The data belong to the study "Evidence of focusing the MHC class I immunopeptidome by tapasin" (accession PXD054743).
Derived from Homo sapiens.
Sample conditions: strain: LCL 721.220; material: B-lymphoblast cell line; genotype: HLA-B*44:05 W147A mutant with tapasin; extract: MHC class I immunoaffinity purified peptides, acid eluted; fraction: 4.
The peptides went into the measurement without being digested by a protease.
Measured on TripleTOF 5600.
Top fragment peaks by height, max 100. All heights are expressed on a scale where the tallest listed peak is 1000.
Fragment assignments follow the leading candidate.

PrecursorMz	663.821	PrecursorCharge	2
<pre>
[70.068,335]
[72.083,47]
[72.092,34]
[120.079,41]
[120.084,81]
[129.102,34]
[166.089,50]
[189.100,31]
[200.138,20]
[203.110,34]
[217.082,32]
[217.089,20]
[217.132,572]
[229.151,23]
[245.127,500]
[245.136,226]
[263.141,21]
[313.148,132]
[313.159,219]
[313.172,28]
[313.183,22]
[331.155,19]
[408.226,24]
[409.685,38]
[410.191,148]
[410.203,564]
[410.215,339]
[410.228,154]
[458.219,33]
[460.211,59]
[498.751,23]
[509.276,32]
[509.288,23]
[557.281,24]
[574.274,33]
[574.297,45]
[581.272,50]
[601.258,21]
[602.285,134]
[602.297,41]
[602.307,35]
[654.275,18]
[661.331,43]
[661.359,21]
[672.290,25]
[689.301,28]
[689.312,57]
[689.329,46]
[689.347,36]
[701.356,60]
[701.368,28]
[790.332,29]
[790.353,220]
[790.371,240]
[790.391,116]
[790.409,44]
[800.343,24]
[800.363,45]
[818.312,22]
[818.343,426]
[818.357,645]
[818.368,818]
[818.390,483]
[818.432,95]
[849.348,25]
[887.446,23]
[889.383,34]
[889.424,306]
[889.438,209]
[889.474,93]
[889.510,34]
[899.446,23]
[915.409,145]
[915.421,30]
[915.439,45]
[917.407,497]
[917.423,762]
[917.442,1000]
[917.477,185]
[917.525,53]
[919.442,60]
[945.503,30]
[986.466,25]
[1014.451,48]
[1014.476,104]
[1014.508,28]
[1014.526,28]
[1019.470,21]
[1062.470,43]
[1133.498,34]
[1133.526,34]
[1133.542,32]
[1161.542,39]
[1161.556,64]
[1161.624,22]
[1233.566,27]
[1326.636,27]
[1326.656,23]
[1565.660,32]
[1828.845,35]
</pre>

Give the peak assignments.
{"70.068": "imm P", "72.083": "imm V", "120.079": "imm F", "166.089": "y1", "217.082": "b2", "313.159": "y2", "409.685": "b8^2+", "410.203": "y3", "460.211": "b4", "498.751": "b10-H2O^2+", "509.276": "y4", "581.272": "b11^2+", "601.258": "b6-NH3", "661.331": "a7", "672.290": "b7-NH3", "689.329": "b7", "790.371": "a8", "800.363": "b8-H2O", "818.368": "b8", "889.438": "a9", "899.446": "b9-H2O", "917.423": "b9", "1014.476": "b10", "1161.556": "b11", "1326.636": "p"}

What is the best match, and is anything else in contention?
SESRTGAEVPFF (prob. 99%)

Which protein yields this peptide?
Mediator of RNA polymerase II transcription subunit 24 (MED24, O75448), residues 514 to 525.